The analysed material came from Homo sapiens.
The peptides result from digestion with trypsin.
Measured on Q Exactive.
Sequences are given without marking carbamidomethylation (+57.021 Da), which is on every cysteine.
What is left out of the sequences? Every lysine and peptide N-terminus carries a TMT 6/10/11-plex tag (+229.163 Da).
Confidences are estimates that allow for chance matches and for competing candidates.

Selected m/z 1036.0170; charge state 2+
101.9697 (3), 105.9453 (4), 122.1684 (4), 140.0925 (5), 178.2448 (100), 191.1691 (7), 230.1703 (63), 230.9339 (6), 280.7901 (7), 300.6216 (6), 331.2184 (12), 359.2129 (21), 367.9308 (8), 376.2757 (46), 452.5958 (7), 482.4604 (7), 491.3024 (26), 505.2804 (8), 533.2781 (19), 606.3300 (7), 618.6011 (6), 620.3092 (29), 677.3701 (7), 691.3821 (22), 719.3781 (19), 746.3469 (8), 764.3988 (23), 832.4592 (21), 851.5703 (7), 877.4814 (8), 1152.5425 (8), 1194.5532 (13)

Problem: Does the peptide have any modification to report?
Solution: None to report.

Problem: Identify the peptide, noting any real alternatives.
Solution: ESSSVLSCDISADDK
How sure: confident
Close rivals: none

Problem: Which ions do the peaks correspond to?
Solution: y1 at 376.2757, y2 at 491.3024, y3 at 606.3300, y4 at 677.3701, y5 at 764.3988, y6 at 877.4814, y8 at 1152.5425, b1 at 359.2129, b3 at 533.2781, b4 at 620.3092, b5 at 719.3781, b6 at 832.4592, b9 at 1194.5532, a1 at 331.2184, a3 at 505.2804, a5 at 691.3821, tag ion at 230.1703